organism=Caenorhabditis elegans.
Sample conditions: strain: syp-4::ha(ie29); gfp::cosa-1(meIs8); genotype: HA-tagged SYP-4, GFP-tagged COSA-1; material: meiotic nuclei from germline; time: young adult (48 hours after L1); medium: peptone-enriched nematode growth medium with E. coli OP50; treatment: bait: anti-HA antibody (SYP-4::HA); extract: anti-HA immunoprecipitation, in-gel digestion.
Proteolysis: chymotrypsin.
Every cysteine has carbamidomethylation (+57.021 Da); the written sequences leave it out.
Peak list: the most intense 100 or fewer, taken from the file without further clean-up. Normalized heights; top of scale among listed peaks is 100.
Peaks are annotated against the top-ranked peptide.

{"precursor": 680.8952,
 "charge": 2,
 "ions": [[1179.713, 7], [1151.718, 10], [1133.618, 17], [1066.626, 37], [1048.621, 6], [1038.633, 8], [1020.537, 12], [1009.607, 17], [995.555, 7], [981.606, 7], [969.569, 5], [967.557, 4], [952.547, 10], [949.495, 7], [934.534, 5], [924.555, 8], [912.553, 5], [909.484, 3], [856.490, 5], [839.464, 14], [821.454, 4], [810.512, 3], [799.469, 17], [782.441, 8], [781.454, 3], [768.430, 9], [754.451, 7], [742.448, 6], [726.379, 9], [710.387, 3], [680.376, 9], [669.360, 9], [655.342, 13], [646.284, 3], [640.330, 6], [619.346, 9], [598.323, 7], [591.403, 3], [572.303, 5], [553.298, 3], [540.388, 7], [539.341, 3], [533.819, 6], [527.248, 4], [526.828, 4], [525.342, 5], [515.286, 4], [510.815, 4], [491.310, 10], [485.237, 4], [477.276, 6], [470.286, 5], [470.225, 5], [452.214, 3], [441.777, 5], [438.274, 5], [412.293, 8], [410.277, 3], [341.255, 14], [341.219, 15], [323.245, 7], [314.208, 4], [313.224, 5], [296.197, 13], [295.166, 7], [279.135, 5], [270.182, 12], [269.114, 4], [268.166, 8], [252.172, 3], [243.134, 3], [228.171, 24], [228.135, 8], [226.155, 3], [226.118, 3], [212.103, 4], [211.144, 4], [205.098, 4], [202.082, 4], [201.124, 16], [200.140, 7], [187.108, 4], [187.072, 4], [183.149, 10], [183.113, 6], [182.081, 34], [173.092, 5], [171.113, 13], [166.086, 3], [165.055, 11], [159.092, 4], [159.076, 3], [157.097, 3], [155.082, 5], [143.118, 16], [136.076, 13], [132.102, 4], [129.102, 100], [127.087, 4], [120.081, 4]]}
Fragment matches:
* 136.076 = imm Y
* 182.081 = y1
* 211.144 = b2-NH3
* 228.171 = b2
* 268.166 = int(GPI)
* 295.166 = y2
* 313.224 = int(KIA)
* 323.245 = b3-H2O
* 341.255 = b3
* 412.293 = b4
* 533.819 = b11^2+
* 540.388 = b5
* 619.346 = y6
* 742.448 = b7
* 781.454 = b8-H2O
* 782.441 = b8-NH3
* 799.469 = b8
* 949.495 = y9
* 981.606 = a10
* 1009.607 = b10
* 1020.537 = y10
* 1038.633 = a11
* 1048.621 = b11-H2O
* 1066.626 = b11
* 1133.618 = y11
* 1151.718 = a12
* 1179.713 = b12
Candidates, best first:
1. VKIAKSDGPIGLY 99%
Modified residues: none; Theoretical neutral mass: 1359.7762 Da; Bonds covered: 9 of 12; Residues the ladder does not order: V1-K2, S6-D7, P9-I10